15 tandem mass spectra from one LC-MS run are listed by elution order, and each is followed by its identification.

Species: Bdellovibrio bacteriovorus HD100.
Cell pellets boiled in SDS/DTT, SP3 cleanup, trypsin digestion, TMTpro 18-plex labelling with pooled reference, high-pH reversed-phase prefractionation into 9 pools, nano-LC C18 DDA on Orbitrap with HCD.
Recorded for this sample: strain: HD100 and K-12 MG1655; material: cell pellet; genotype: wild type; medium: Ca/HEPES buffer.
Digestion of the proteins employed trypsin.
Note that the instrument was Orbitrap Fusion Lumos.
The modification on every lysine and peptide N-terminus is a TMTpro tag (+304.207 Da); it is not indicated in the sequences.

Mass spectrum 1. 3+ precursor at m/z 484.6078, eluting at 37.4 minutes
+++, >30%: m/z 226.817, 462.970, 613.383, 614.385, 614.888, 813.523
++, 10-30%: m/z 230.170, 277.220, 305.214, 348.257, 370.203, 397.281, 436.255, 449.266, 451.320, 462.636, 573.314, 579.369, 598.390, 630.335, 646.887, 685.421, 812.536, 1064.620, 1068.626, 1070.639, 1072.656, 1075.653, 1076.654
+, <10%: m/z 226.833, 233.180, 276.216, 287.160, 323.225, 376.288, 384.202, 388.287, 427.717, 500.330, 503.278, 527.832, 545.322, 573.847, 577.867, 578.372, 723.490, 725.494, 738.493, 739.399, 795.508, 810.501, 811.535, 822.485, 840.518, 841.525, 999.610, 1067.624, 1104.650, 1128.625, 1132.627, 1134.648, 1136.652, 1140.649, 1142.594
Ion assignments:
451.320,y1 +K
598.390,y2 +F
685.421,y3 +S
822.485,y4 +H
436.255,b1 +M
573.314,b2 +H
287.160,b2 2+
630.335,b3 +G
384.202,b4 2+ +H
427.717,b5 2+ +S
545.322,a2
305.214,whole tag
Match: MHGHSFK
ID confidence: 99%

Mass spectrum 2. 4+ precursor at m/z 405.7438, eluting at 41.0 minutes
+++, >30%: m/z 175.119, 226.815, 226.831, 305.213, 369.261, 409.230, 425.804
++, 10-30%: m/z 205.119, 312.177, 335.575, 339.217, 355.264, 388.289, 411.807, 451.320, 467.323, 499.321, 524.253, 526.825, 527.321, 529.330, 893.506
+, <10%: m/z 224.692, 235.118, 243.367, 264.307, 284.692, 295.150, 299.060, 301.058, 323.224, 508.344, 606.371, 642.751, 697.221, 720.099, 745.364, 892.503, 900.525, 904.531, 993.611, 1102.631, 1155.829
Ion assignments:
175.119,y1 +R
312.177,y2 +H
409.230,y3 +P
205.119,y3 2+
524.253,y4 +D
295.150,y7 3+ +LM(ox)V
369.261,b1 2+ +K
425.804,b2 2+ +L
499.321,b3 2+ +M(ox)
606.371,b5 2+ +VD
235.118,int. PH
305.213,whole tag
Match: KLM(ox)VDPHR
ID confidence: 99%

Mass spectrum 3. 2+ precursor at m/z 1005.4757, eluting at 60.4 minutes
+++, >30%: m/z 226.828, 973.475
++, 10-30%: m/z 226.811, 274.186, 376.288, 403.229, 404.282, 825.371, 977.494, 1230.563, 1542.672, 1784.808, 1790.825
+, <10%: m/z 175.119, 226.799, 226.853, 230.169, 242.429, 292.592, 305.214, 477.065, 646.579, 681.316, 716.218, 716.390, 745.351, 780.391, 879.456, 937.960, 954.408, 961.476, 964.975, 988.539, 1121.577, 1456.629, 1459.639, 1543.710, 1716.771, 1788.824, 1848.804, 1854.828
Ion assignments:
175.119,y1 +R
274.186,y2 +V
403.229,y3 +E
681.316,y5 +YD
825.371,y7 +GS
954.408,y8 +E
1230.563,y10 +YL
1459.639,y12 +ND
404.282,b1 +V
780.391,b4 +M(ox)ND
1542.672,y13-CH4SO
716.390,b4-CH4SO
879.456,b5-CH4SO
1121.577,b7-CH4SO
376.288,a1
973.475,p-CH4SO 2+
305.214,whole tag
Match: VM(ox)NDYLEGSYDEVR
ID confidence: 99%

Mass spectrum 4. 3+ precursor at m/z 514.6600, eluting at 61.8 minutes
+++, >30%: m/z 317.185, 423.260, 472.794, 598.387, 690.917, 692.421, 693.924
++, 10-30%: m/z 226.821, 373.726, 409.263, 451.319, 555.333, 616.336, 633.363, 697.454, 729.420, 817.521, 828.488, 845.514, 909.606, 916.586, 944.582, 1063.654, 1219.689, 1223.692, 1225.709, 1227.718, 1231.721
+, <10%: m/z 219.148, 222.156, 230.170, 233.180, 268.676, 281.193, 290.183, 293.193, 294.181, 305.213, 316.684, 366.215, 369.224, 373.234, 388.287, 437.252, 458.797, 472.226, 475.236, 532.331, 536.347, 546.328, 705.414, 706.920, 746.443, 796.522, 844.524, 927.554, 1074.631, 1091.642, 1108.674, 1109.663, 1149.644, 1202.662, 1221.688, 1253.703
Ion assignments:
451.319,y1 +K
598.387,y2 +F
697.454,y3 +V
796.522,y4 +V
909.606,y5 +I
633.363,b3 +RGD
317.185,b3 2+
746.443,b4 +I
373.726,b4 2+
845.514,b5 +V
423.260,b5 2+
944.582,b6 +V
472.794,b6 2+
1091.642,b7 +F
546.328,b7 2+
532.331,y7-H2O 2+
616.336,b3-NH3
729.420,b4-NH3
828.488,b5-NH3
927.554,b6-NH3
1074.631,b7-NH3
817.521,a5
916.586,a6
1063.654,a7
305.213,whole tag
Match: RGDIVVFK
ID confidence: 99%

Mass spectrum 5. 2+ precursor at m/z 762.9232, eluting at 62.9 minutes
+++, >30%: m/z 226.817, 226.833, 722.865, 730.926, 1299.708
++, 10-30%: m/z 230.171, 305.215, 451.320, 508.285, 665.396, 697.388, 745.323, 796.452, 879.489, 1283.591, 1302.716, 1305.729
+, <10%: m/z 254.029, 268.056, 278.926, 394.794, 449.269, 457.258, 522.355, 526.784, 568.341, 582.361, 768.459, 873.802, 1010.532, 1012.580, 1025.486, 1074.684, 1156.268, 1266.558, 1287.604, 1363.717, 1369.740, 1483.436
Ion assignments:
451.320,y1 +K
582.361,y2 +M
449.269,b2 +SG
697.388,b4 +FT
796.452,b5 +V
665.396,y3-CH4SO
1012.580,y6-CH4SO
879.489,b6-CH4SO
1010.532,b7-CH4SO
568.341,a3
768.459,a5
730.926,p-CH4SO 2+
305.215,whole tag
Match: SGFTVM(ox)MK
ID confidence: 85%
Could also be: anything else - 15%

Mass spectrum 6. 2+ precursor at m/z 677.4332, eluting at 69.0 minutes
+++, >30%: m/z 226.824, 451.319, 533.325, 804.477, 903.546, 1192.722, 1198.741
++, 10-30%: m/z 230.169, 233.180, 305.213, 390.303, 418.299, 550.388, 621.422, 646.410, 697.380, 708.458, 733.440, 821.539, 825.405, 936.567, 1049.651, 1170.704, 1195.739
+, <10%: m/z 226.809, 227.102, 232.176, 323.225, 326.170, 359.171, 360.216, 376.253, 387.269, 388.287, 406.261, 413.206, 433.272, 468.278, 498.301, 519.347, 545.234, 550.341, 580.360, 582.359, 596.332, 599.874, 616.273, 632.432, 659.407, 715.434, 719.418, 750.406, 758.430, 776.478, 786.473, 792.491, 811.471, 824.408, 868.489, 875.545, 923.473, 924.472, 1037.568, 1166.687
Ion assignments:
451.319,y1 +K
550.388,y2 +V
621.422,y3 +A
708.458,y4 +S
821.539,y5 +L
936.567,y6 +D
418.299,b1 +I
533.325,b2 +D
646.410,b3 +L
733.440,b4 +S
804.477,b5 +A
903.546,b6 +V
715.434,b4-H2O
786.473,b5-H2O
390.303,a1
776.478,a5
875.545,a6
305.213,whole tag
Match: IDLSAVK
ID confidence: 99%

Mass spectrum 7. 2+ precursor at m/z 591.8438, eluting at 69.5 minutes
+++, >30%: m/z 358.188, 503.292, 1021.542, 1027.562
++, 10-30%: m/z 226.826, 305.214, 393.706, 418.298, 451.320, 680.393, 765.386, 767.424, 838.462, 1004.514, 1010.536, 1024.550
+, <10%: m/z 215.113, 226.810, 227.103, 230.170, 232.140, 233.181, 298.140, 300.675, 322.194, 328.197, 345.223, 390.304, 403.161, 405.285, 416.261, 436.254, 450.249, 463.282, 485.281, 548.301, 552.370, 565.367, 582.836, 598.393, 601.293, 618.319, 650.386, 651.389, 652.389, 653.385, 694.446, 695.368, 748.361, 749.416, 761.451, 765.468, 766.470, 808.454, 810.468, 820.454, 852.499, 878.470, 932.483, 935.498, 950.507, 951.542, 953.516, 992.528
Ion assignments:
232.140,y2 +GR
345.223,y3 +L
416.261,y4 +A
503.292,y5 +S
618.319,y6 +D
765.386,y7 +F
418.298,b1 +I
565.367,b2 +F
680.393,b3 +D
767.424,b4 +S
838.462,b5 +A
951.542,b6 +L
215.113,y2-NH3
328.197,y3-NH3
485.281,y5-H2O
601.293,y6-NH3
748.361,y7-NH3
749.416,b4-H2O
820.454,b5-H2O
390.304,a1
810.468,a5
582.836,p-H2O 2+
305.214,whole tag
Match: IFDSALGR
ID confidence: 99%

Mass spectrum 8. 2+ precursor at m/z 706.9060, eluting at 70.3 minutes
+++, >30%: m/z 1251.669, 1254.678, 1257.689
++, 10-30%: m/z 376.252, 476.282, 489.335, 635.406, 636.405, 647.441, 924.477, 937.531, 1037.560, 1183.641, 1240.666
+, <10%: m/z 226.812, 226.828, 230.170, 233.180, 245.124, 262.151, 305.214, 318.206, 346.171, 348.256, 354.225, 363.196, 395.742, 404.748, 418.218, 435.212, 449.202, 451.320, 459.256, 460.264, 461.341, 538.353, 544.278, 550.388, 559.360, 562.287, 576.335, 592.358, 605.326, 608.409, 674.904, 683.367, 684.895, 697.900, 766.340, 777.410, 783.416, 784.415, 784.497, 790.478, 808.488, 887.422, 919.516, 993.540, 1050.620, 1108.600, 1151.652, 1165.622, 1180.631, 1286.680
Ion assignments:
262.151,y2 +SR
363.196,y3 +T
476.282,y4 +I
605.326,y5 +E
777.410,y7 +AT
924.477,y8 +F
1037.560,y9 +L
376.252,b1 +A
489.335,b2 +L
636.405,b3 +F
808.488,b5 +AT
937.531,b6 +E
1050.620,b7 +I
1151.652,b8 +T
245.124,y2-NH3
346.171,y3-NH3
459.256,y4-NH3
790.478,b5-H2O
919.516,b6-H2O
348.256,a1
461.341,a2
608.409,a3
697.900,p-H2O 2+
449.202,int. FATE
305.214,whole tag
Match: ALFATEITSR
ID confidence: 99%

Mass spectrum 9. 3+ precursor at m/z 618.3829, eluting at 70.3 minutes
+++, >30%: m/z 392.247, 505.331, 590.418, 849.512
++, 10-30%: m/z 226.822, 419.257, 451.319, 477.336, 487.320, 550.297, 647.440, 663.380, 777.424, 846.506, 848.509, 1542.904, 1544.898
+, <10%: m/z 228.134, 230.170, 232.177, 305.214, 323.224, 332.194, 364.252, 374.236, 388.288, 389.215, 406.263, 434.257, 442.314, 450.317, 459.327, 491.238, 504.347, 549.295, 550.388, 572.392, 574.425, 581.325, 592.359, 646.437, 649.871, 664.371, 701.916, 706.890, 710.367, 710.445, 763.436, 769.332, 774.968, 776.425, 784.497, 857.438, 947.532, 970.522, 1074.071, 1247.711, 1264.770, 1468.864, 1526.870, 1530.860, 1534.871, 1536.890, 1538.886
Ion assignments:
451.319,y1 +K
442.314,y2 2+ +K
572.392,y4 2+ +FI
710.445,y6 2+ +FE
434.257,b1 +E
581.325,b2 +F
710.367,b3 +E
857.438,b4 +F
970.522,b5 +I
701.916,b6 2+ +K
406.263,a1
305.214,whole tag
Match: EFEFIKK
ID confidence: 90%

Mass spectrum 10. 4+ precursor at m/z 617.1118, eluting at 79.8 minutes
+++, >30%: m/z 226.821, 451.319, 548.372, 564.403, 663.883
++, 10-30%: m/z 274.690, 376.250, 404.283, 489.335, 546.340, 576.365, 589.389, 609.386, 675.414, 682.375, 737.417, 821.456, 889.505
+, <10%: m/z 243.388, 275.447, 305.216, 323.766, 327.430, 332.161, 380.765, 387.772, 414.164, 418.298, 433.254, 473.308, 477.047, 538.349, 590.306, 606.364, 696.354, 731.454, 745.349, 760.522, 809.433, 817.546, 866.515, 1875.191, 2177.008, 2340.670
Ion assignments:
451.319,y1 +K
548.372,y2 +P
274.690,y2 2+
404.283,b1 +V
682.375,b3 +YD
606.364,b5 2+ +PK
663.883,b6 2+ +D
737.417,b7 2+ +F
821.456,b9 2+ +PA
332.161,int. PAY
889.505,int. PKDFP
305.216,whole tag
Match: VYDPKDFPAYLPK
ID confidence: 99%

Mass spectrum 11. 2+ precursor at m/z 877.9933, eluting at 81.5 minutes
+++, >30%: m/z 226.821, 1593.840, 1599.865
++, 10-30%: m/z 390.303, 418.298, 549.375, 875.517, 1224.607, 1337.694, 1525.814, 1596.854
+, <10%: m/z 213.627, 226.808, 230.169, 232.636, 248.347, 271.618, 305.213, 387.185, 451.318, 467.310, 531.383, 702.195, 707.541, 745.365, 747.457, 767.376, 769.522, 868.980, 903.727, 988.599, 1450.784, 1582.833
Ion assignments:
1224.607,y10
1337.694,y11 +I
418.298,b1 +L
531.383,b2 +I
747.457,b4 +SE
875.517,b5 +Q
988.599,b6 +I
390.303,a1
868.980,p-H2O 2+
305.213,whole tag
Match: LISEQIYQIGMR
ID confidence: 90%

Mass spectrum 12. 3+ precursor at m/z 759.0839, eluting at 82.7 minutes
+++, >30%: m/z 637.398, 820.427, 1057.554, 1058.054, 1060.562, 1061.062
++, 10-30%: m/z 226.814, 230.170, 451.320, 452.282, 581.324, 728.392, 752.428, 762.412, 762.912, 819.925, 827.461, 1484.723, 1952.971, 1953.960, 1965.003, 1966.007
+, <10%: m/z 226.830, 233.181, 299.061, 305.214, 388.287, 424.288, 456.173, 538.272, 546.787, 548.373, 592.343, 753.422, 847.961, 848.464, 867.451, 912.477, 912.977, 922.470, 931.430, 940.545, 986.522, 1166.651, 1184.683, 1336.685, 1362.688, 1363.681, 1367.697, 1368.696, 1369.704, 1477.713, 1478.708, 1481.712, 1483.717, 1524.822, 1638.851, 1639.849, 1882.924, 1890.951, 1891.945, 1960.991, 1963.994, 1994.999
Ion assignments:
451.320,y1 +K
637.398,y2 +W
752.428,y3 +D
867.451,y4 +D
546.787,y6 2+ +PQ
847.961,y11 2+
912.477,y12 2+ +E
452.282,b1 +F
581.324,b2 +E
728.392,b3 +F
827.461,b4 +V
940.545,b5 +L
592.343,b7 2+ +SR
762.412,b10 2+ +PQD
1638.851,b11 +D
819.925,b11 2+
538.272,y6-NH3 2+
1166.651,b7-NH3
424.288,a1
456.173,int. PQDD
305.214,whole tag
762.912,b10 2+ iso1
820.427,b11 2+ iso1
848.464,y11 2+ iso1
1639.849,b11 iso1
Match: FEFVLSRPQDDWK
ID confidence: 99%

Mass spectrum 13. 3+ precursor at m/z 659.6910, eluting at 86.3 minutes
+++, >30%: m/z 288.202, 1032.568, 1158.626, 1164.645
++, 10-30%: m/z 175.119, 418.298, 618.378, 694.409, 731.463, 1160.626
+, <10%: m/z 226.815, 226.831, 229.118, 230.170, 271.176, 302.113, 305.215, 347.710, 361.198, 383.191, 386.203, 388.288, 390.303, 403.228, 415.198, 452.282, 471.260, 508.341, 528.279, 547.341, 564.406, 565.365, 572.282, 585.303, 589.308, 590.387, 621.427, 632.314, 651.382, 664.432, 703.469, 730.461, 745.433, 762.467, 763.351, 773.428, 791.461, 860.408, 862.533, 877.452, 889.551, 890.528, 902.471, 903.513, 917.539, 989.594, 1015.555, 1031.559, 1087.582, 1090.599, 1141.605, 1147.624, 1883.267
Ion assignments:
175.119,y1 +R
361.198,y2 +W
632.314,y5 +GVD
763.351,y6 +M
860.408,y7 +P
452.282,b1 +F
565.365,b2 +I
694.409,b3 +E
791.461,b4 +P
890.528,b5 +V
989.594,b6 +V
862.533,a5
305.215,whole tag
Match: FIEPVVQPMGVDWR
ID confidence: 90%

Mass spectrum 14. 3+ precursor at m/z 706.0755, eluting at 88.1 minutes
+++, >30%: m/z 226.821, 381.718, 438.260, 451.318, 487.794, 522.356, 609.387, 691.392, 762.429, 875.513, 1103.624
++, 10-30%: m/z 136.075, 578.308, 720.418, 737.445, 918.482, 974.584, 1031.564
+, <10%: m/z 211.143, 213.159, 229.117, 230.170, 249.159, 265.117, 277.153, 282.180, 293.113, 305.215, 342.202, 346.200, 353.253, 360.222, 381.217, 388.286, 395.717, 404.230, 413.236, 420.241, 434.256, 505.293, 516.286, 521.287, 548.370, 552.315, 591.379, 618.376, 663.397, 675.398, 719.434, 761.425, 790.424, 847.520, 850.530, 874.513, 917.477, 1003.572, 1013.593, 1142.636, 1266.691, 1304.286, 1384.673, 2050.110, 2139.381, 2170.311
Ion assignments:
451.318,y1 +K
522.356,y2 +A
609.387,y3 +S
737.445,y4 +Q
850.530,y5 +L
1013.593,y6 +Y
1142.636,y7 +E
420.241,b1 +D
521.287,b2 +T
578.308,b3 +G
691.392,b4 +L
762.429,b5 +A
875.513,b6 +L
974.584,b7 +V
1103.624,b8 +E
1266.691,b9 +Y
591.379,y3-H2O
719.434,y4-H2O
720.418,y4-NH3
360.222,y4-H2O 2+
663.397,a4
847.520,a6
213.159,int. LV
229.117,int. VE
249.159,int. YL-CO
265.117,int. EY-CO
277.153,int. YL
293.113,int. EY
342.202,int. LVE
413.236,int. ALVE
136.075,immonium Y
305.215,whole tag
Match: DTGLALVEYLQSAK
ID confidence: 99%

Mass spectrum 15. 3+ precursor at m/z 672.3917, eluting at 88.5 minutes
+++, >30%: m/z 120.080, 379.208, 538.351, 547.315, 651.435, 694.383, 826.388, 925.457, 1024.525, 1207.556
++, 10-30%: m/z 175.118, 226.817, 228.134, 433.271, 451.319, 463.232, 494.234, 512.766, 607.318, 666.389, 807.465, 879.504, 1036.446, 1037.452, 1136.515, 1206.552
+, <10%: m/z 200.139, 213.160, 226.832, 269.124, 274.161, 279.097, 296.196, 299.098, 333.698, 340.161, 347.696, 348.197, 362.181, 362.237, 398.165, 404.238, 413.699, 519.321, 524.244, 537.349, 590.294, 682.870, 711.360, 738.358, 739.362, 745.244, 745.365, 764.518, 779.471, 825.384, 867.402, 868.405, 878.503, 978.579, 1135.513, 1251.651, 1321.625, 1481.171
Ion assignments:
451.319,y1 +K
538.351,y2 +S
651.435,y3 +L
764.518,y4 +I
433.271,b1 +Q
711.360,b3 +DY
826.388,b4 +D
925.457,b5 +V
1024.525,b6 +V
1251.651,b8 +LN
537.349,y7-NH3 2+
666.389,p-H2O 3+
Match: QDYDVVLNILSK
ID confidence: 99%